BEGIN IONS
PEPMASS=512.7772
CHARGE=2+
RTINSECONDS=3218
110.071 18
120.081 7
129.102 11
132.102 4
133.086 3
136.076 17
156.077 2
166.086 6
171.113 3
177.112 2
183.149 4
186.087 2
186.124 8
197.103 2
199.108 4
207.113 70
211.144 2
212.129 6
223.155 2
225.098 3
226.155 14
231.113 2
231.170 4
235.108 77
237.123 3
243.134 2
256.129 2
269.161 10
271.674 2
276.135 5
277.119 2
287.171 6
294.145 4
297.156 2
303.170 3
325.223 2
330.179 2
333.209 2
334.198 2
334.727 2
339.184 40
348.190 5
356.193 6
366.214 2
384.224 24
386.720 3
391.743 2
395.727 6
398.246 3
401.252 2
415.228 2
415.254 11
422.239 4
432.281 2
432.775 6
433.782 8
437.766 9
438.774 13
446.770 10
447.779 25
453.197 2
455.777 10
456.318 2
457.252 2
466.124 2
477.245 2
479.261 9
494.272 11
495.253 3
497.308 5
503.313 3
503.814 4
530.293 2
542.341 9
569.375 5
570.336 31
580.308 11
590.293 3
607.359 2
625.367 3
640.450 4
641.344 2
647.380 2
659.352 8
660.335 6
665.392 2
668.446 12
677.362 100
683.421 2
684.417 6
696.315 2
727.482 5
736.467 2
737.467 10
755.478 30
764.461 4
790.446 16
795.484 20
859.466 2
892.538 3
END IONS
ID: AYLPTGKQF
Estimated probability: 99%
Molecular formula: C49H73N11O13; Monoisotopic mass: 1023.5389 Da; Cleavages seen: 7 of 8; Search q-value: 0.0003; Organism: Homo sapiens
Peaks accounted for: 120.08: imm(F) | 136.08: imm(Y) | 166.09: y(1) | 171.11: PT-CO internal | 183.15: LP-CO internal | 186.12: GK internal | 199.11: PT internal | 207.11: a(2) | 211.14: LP internal | 235.11: b(2) | 256.13: PTG internal | 269.16: TGK-H2O internal | 276.14: y(2)-H2O | 277.12: y(2)-NH3 | 287.17: TGK internal | 294.15: y(2) | 330.18: b(3)-H2O | 339.18: y(6)²⁺ | 348.19: b(3) | 384.22: PTGK internal | 386.72: y(7)-H2O²⁺ | 395.73: y(7)²⁺ | 415.23: TGKQ internal | 422.24: y(3) | 479.26: y(4) | 580.31: y(5) | 659.35: y(6)-H2O | 660.34: y(6)-NH3 | 677.36: y(6) | 790.45: y(7) | 859.47: b(8)
Likely co-fragmented peptide: SRVNIPKVL, charge 2, m/z 513.33; its peaks: 132.10: y(1) | 231.17: y(2) | 456.32: y(4) | 457.25: b(4) | 570.34: b(5) | 795.48: b(7)

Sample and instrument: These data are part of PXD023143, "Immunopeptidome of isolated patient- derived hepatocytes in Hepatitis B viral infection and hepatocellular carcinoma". Sampled organism(s): Homo sapiens. Sample conditions: extract: HLA-I bound peptides (immunoprecipitation). The peptides under study were measured in the absence of a protease digestion step. Spectra from Orbitrap Fusion Lumos, fragmentation method HCD.